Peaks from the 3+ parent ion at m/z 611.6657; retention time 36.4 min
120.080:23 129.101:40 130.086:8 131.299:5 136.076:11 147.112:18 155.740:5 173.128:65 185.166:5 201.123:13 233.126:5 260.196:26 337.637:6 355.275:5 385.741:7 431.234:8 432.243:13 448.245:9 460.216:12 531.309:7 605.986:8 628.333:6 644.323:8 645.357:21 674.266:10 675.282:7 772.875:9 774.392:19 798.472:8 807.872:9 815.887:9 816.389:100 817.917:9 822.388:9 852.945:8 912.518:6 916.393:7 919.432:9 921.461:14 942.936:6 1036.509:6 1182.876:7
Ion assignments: 120.080 [imm F], 129.101 [y1-18], 130.086 [y1-17], 147.112 [y1], 260.196 [y2], 432.243 [y4], 448.245 [b8-17^2], 531.309 [y5], 605.986 [precursor-17^3], 628.333 [y6-17], 645.357 [y6], 774.392 [y7], 798.472 [b7], 852.945 [y15^2], 912.518 [b8], 921.461 [y8]
Proposed peptide: KAEKVELNFENVGDIK
Confidence: 0.99
Elemental formula: C81H133N21O27
Calculated monoisotopic mass: 1831.9680 Da
Precursor error: +4.0 ppm
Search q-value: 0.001
Protein's organism: Caenorhabditis elegans
Neutral mass: 1831.975 Da
Stretches of unproven order: A2-L7, G13-D14

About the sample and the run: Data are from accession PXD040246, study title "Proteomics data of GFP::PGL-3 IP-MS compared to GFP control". Taxon: Caenorhabditis elegans. Sample details: material: embryos; treatment: heat stress (26 °C); extract: GFP-Trap immunoprecipitation. The sample was digested using trypsin. MS2 spectra: HCD, acquired on Orbitrap Exploris 480.